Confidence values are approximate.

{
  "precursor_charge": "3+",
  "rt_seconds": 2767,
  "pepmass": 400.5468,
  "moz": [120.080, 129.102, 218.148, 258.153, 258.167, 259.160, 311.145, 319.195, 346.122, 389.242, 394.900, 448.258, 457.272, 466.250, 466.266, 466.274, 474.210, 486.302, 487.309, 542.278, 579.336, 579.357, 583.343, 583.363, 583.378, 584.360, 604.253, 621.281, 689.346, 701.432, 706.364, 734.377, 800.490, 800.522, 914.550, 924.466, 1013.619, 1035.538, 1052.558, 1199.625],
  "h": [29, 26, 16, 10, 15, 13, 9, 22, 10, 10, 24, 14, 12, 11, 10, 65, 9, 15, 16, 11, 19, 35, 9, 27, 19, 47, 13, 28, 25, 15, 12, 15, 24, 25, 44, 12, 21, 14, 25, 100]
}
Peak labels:
218.148: y2+
319.195: y3+
466.266: y4+
579.357: y5+
924.466: y8+
1052.558: y9+
621.281: b5+
311.145: b5++
734.377: b6+
129.102: y1-H2O+
448.258: y4-H2O+
1035.538: y9-NH3+
604.253: b5-NH3+
1199.625: p+
346.122: int C(cam)GQ
474.210: int KC(cam)GQ
120.080: imm F
Candidates, best first:
1) FKC(cam)GQIFTAK: 0.99
Modified residues: carbamidomethylation on C3
Molecular formula: C55H86N14O14S
Monoisotopic mass: 1198.6169 Da
Matched intensity: 44%
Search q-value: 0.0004
Order taken from the database: C3-Q5, A9-K10

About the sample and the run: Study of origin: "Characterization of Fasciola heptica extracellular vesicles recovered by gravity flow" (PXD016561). Sample origin: Fasciola hepatica. Recorded for this sample: material: extracellular vesicles from excretory-secretory products; time: adult stage, 5 h culture; extract: gravity flow dialysis isolation. Proteins were subjected to digestion with trypsin.